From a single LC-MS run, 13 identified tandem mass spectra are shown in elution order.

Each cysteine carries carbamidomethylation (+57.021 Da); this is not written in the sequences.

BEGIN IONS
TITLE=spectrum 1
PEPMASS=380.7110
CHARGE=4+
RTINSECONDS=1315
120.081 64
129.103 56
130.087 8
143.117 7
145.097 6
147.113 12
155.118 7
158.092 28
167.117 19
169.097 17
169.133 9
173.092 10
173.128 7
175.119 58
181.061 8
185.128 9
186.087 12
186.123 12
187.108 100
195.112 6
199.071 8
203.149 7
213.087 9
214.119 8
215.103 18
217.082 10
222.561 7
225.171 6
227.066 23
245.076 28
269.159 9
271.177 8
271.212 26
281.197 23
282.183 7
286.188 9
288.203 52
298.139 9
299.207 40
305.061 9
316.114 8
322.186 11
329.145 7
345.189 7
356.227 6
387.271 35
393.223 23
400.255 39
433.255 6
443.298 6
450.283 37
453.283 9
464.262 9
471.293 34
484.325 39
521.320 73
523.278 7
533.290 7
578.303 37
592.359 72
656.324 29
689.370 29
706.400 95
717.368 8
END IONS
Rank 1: KGITAEDVNAAFRK [0.99]
Molecular formula: C66H110N20O21
Mass error: -0.4 ppm
Matched intensity: 67%
Order not shown by the fragments: K1-G2, E6-D7, F12-R13
Assignments:
187.108	internal DV-CO
706.400	y6
521.320	y4
592.359	y5
120.081	imm(F)
129.103	y1-H2O
299.207	b3
400.255	b4
450.283	y3
471.293	b5
689.370	y6-NH3
245.076	internal ED
158.092	internal NA-CO
271.212	a3
281.197	b3-H2O
227.066	internal ED-H2O
215.103	internal DV
169.097	b2-NH3
147.113	y1
186.123	b2
186.087	internal NA
173.092	internal TA
217.082	internal ED-CO
286.188	y2-NH3
453.283	b5-H2O
269.159	y7^3+
316.114	internal AED
130.087	y1-NH3
214.119	internal VN
282.183	b3-NH3
329.145	internal DVN
345.189	y6-NH3^2+
433.255	y3-NH3
443.298	a5
145.097	internal TA-CO

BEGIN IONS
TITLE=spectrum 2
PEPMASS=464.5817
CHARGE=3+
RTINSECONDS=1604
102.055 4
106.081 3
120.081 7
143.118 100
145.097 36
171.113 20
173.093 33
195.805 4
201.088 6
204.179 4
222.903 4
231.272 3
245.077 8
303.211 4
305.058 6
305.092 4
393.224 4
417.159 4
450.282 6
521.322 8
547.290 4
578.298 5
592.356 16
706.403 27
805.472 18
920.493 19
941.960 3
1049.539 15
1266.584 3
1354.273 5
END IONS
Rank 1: GITAEDVNAAFRK [0.99]
Molecular formula: C60H98N18O20
Mass error: +2.0 ppm
Matched intensity: 86%
Order not shown by the fragments: G1-I2, T3-A4, R12-K13
Assignments:
143.118	a2
145.097	internal TA-CO
173.093	internal TA
706.403	y6
171.113	b2
920.493	y8
805.472	y7
592.356	y5
1049.539	y9
245.077	internal ED
521.322	y4
120.081	imm(F)
201.088	internal AE
450.282	y3
102.055	imm(E)
417.159	internal TAED
303.211	y2

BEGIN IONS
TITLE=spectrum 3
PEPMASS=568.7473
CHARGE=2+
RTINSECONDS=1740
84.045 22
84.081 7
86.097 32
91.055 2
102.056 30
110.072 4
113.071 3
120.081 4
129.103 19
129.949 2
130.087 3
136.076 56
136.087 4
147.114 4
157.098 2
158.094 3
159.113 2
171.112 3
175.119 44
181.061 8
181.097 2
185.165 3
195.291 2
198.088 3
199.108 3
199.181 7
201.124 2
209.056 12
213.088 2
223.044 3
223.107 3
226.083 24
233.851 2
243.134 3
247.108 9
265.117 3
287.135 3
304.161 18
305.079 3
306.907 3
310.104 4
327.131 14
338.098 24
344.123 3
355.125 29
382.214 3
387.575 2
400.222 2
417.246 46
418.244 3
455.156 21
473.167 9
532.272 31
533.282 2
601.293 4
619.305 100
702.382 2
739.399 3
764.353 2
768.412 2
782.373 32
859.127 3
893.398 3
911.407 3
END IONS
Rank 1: (-17.03)-QNEYSDLER [0.99]
Molecular formula: C47H69N13O20
Mass error: +1.6 ppm
Matched intensity: 76%
Order not shown by the fragments: Q1-N2
Assignments:
619.305	y5
136.076	imm(Y)
417.246	y3
175.119	y1
782.373	y6
86.097	imm(L/I)
532.272	y4
102.056	imm(E)
355.125	b3
226.083	b2
338.098	b3-NH3
84.045	a1
304.161	y2
327.131	a3
209.056	b2-NH3
601.293	y5-H2O
198.088	a2
287.135	y2-NH3
911.407	y7
893.398	y7-H2O
158.094	y1-NH3
243.134	internal LE
400.222	y3-NH3
764.353	y6-H2O

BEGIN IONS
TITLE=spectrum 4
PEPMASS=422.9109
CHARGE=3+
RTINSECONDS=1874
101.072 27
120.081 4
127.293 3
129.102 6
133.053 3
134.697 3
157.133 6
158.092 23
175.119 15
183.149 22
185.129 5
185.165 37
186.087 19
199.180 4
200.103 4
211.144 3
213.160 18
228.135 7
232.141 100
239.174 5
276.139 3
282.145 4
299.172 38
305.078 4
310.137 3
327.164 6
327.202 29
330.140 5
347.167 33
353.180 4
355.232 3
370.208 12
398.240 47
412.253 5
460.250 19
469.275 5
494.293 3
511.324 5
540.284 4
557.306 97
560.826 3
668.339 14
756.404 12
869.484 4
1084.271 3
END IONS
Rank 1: VINALAQPIDGR [0.99]
Molecular formula: C55H95N17O17
Mass error: +1.3 ppm
Matched intensity: 90%
Order not shown by the fragments: V1-I2, A6-Q7
Assignments:
232.141	y2
557.306	y5
398.240	b4
299.172	internal INA
185.165	a2
347.167	y3
327.202	b3
101.072	imm(Q)
158.092	y1-NH3
183.149	internal PI-CO
186.087	internal NA
460.250	y4
213.160	b2
175.119	y1
668.339	y6-NH3
370.208	internal NALA
756.404	y7
228.135	internal IN
157.133	internal AL-CO
330.140	y3-NH3
511.324	b5
412.253	internal INAL
185.129	internal AL
200.103	internal AQ
869.484	y8
211.144	internal PI
494.293	b5-NH3

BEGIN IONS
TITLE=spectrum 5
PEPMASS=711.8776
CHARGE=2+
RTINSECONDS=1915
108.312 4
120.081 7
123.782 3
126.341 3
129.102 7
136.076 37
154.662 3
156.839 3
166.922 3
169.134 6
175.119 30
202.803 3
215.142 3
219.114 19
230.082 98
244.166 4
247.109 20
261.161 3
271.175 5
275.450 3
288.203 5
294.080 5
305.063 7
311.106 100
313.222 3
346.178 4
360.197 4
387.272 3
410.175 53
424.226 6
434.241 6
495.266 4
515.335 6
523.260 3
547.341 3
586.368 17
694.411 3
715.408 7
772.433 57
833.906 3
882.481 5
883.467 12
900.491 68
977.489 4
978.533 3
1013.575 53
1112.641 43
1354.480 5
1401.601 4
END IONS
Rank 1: YM(+15.99)VIQGEAGAVIR [0.99]
Molecular formula: C62H103N17O19S
Mass error: +4.9 ppm
Matched intensity: 71%
Order not shown by the fragments: Y1-M2, G9-A10
Assignments:
311.106	b2
900.491	y9
772.433	y8
1013.575	y10
410.175	b3
1112.641	y11
136.076	imm(Y)
175.119	y1
247.109	b2-CH4SO
586.368	y6
883.467	y9-NH3
715.408	y7
515.335	y5
288.203	y2
882.481	y9-H2O
271.175	y2-NH3
495.266	a4
346.178	b3-CH4SO
360.197	internal M(+15.99)VI
523.260	b4
387.272	y3

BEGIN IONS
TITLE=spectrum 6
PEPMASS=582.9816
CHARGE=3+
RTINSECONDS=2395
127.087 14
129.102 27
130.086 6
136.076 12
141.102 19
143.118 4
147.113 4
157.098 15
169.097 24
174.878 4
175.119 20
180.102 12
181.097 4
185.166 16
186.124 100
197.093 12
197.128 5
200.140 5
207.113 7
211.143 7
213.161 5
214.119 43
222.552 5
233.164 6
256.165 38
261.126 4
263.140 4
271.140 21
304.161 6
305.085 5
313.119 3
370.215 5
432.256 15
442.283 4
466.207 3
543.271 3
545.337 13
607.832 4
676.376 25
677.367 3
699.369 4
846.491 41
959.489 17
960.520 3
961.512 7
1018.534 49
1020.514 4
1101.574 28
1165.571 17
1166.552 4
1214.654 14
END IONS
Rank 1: NVGVVLM(+15.99)GDGLMIKER [0.99]
Molecular formula: C74H131N21O23S2
Mass error: +3.5 ppm
Matched intensity: 72%
Order not shown by the fragments: N1-V2, V4-L6, G10-L11
Assignments:
186.124	a2
1018.534	y9
214.119	b2
846.491	y7
256.165	internal VGV
1101.574	y10-CH4SO
129.102	internal VG-CO
676.376	y5
271.140	b3
175.119	y1
1165.571	y10
185.166	internal VL-CO
432.256	y3
157.098	internal VG
1214.654	y11-CH4SO
545.337	y4
197.093	b2-NH3
961.512	y8
304.161	y2
213.161	internal VL
261.126	internal LM(+15.99)

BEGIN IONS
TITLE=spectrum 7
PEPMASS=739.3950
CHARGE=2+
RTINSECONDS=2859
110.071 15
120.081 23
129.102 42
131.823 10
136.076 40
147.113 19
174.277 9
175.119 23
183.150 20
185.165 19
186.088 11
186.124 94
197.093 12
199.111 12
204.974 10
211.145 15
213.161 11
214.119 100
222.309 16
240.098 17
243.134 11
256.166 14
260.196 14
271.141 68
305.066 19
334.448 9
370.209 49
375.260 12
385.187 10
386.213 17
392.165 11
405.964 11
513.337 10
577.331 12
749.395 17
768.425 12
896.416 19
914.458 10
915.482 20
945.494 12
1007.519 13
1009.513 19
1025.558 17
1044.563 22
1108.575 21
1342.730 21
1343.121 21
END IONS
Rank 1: NVGVVLM(+15.99)GDGLM(+15.99)IK [0.99]
Molecular formula: C63H112N16O20S2
Mass error: +5.0 ppm
Matched intensity: 54%
Order not shown by the fragments: N1-V2, G8-D9, G10-M12
Assignments:
214.119	b2
186.124	a2
271.141	b3
370.209	b4
129.102	y1-H2O
1108.575	y10
185.165	internal VL-CO
896.416	y8
147.113	y1
1009.513	y9
749.395	y7
260.196	y2
256.166	internal VGV
197.093	b2-NH3
577.331	y5
213.161	internal VL
513.337	y5-CH4SO

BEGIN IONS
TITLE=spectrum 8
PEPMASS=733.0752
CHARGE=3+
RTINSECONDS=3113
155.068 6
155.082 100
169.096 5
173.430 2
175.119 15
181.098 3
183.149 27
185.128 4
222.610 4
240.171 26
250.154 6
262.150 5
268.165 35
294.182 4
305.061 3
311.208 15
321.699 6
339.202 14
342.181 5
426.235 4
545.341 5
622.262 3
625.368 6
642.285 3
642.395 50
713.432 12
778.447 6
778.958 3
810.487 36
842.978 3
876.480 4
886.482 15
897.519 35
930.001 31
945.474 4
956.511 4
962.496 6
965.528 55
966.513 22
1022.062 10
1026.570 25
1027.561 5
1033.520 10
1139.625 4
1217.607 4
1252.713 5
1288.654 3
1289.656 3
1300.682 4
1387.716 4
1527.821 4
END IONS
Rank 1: GPIASSEFRLIESPAPGIISR [0.99]
Molecular formula: C98H161N27O30
Mass error: +6.1 ppm
Matched intensity: 82%
Order not shown by the fragments: G1-P2, F8-R9, G17-I19
Assignments:
155.082	b2
965.528	y18^2+
642.395	y6
810.487	y8
268.165	b3
897.519	y9
930.001	y17^2+
240.171	a3
1026.570	y10
886.482	y16^2+
175.119	y1
311.208	a4
339.202	b4
713.432	y7
1022.062	y19^2+
250.154	b3-H2O
625.368	y6-NH3
321.699	y6^2+
778.447	y14^2+
1252.713	y12
545.341	y5
169.096	internal PA
262.150	y2
945.474	b9
1139.625	y11
956.511	y18-H2O^2+
1300.682	b12
185.128	internal IA
1387.716	b13
426.235	b5
842.978	y15^2+

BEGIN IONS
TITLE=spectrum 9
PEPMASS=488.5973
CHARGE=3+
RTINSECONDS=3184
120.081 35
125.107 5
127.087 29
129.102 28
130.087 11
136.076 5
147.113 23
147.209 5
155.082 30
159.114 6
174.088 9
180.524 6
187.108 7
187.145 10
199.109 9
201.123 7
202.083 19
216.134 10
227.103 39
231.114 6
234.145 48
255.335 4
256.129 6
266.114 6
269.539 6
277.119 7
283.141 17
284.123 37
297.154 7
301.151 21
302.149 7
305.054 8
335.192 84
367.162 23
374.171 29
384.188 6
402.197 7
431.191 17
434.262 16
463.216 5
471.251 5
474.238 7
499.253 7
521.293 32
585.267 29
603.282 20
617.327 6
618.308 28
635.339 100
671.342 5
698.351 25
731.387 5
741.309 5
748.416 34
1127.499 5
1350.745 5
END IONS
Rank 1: GPEFATIINSVTSK [0.99]
Molecular formula: C65H106N16O22
Mass error: +2.3 ppm
Matched intensity: 86%
Order not shown by the fragments: G1-P2, A5-T6
Assignments:
635.339	y6
335.192	y3
234.145	y2
227.103	internal PE
284.123	b3
120.081	imm(F)
748.416	y7
521.293	y5
155.082	b2
374.171	internal PEF
127.087	a2
585.267	b6-H2O
618.308	y6-NH3
129.102	y1-H2O
698.351	b7-H2O
147.113	y1
301.151	internal NSV
603.282	b6
202.083	internal NS
283.141	internal NSV-H2O
431.191	b4
434.262	y4
130.087	y1-NH3
216.134	y2-H2O
174.088	internal NS-CO
199.109	internal PE-CO
201.123	internal VT
277.119	internal EF
187.108	internal SV
402.197	internal NSVT
256.129	a3
159.114	internal SV-CO
617.327	y6-H2O
266.114	b3-H2O
731.387	y7-NH3

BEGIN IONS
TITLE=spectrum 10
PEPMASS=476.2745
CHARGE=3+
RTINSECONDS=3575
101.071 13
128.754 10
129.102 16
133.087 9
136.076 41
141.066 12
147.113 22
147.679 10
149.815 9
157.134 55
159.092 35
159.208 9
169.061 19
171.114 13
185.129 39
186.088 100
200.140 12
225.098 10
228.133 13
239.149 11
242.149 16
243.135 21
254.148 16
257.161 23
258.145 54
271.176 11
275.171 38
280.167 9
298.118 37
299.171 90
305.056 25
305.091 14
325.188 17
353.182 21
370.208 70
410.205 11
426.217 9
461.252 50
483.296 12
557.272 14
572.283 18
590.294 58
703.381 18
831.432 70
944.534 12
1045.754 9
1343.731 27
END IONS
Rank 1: ANIAILGAIEWQK [0.99]
Molecular formula: C66H107N17O18
Mass error: +2.6 ppm
Matched intensity: 75%
Order not shown by the fragments: A1-N2, G7-A8
Assignments:
186.088	b2
299.171	b3
370.208	b4
831.432	y7
590.294	y4
157.134	internal IA-CO
258.145	y2-NH3
461.252	y3
185.129	internal IA
275.171	y2
159.092	imm(W)
257.161	y2-H2O
147.113	y1
243.135	internal IE
353.182	b4-NH3
169.061	b2-NH3
572.283	y4-H2O
703.381	y5
129.102	y1-H2O
242.149	internal LGA
557.272	internal IEWQ
171.114	internal LG
228.133	internal NI
101.071	imm(Q)
483.296	b5
200.140	internal NI-CO
271.176	a3

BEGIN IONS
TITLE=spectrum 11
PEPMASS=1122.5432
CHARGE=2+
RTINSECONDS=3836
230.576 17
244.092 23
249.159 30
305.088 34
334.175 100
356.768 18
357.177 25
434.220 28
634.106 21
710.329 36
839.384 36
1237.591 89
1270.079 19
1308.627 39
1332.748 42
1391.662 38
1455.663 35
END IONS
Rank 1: IYGLNEVM(+15.99)AGELVEFEEGTK [0.90]
Molecular formula: C99H154N22O35S
Mass error: +2.3 ppm
Matched intensity: 70%
Order not shown by the fragments: I1-G3, L4-V7, G10-E14, F15-E16, E17-K20
Assignments:
334.175	b3
1237.591	y11
1308.627	y12
1391.662	y13-CH4SO
710.329	y6
1455.663	y13
249.159	a2
434.220	y4
357.177	internal LNE
244.092	internal NE

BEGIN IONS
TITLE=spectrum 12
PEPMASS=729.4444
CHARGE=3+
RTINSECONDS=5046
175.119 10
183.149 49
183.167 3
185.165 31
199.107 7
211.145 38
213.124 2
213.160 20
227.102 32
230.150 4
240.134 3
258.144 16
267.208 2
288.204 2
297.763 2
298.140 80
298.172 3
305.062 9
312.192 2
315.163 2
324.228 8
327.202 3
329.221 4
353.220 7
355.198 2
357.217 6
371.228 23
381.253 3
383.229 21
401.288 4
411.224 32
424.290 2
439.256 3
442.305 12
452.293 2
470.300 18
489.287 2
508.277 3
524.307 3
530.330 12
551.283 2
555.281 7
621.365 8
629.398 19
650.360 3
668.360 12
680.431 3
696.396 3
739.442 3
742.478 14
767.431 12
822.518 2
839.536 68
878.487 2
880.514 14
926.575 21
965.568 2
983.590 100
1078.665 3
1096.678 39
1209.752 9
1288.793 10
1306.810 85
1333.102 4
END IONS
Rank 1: IVTGVPEAIPLIGSPLVELLR [0.99]
Molecular formula: C102H176N24O28
Mass error: +1.3 ppm
Matched intensity: 88%
Order not shown by the fragments: I1-V2, T3-G4, P6-E7
Assignments:
983.590	y9
1306.810	y12
298.140	internal PEA
839.536	y7
183.149	internal IP-CO
1096.678	y10
211.145	internal IP
227.102	internal PE
411.224	internal PEAI
185.165	a2
371.228	b4
926.575	y8
213.160	b2
629.398	y5
470.300	b5
258.144	internal VTG
880.514	b9
742.478	y6
767.431	b8
442.305	a5
530.330	y4
1288.793	y12-H2O
175.119	y1
1209.752	y11
324.228	internal IPL
621.365	internal PEAIPL
199.107	internal PE-CO
353.220	b4-H2O
401.288	y3
508.277	internal PEAIP
1078.665	y10-H2O
381.253	internal PLIG
696.396	b7
439.256	internal PLVE
240.134	internal VTG-H2O
355.198	internal TGVP
288.204	y2

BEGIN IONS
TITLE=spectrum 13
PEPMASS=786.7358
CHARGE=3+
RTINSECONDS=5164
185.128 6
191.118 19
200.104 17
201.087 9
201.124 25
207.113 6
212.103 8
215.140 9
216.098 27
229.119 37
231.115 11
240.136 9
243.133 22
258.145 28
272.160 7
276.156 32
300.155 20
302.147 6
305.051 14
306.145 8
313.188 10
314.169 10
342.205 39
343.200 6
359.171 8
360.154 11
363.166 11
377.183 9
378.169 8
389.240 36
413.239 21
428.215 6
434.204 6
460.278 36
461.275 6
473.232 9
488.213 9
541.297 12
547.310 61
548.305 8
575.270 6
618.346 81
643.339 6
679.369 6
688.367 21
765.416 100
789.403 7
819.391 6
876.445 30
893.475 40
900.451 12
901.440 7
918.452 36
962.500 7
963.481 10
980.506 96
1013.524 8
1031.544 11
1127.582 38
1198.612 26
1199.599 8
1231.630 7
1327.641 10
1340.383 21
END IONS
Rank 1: LDLAQFTELEAFSQFASALEK [0.99]
Molecular formula: C108H164N24O35
Mass error: +2.7 ppm
Matched intensity: 86%
Order not shown by the fragments: L1-D2, T7-E8, E20-K21
Assignments:
765.416	y7
980.506	y9
618.346	y6
547.310	y5
893.475	y8
342.205	b3
1127.582	y10
229.119	b2
460.278	y4
918.452	b8
389.240	y3
276.156	y2
876.445	y8-NH3
258.145	y2-H2O
216.098	internal SQ
1198.612	y11
201.124	a2
243.133	internal EL
413.239	b4
688.367	b6
300.155	internal DLA
200.104	internal AQ
900.451	b8-H2O
541.297	b5
360.154	internal FTE-H2O
1031.544	b9
363.166	internal FSQ
314.169	internal LEA
963.481	y9-NH3
313.188	internal LAQ
377.183	internal QFT
215.140	internal EL-CO
201.087	internal EA
306.145	internal AFS
1013.524	b9-H2O
378.169	internal FTE
359.171	internal QFT-H2O
901.440	b8-NH3
1231.630	b11
272.160	internal SAL
962.500	y9-H2O
185.128	internal LA
428.215	internal DLAQ
343.200	internal ASAL
434.204	internal AFSQ

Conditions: Protease for the digest: trypsin. For these measurements the instrument was Q Exactive HF and fragmentation was done by HCD.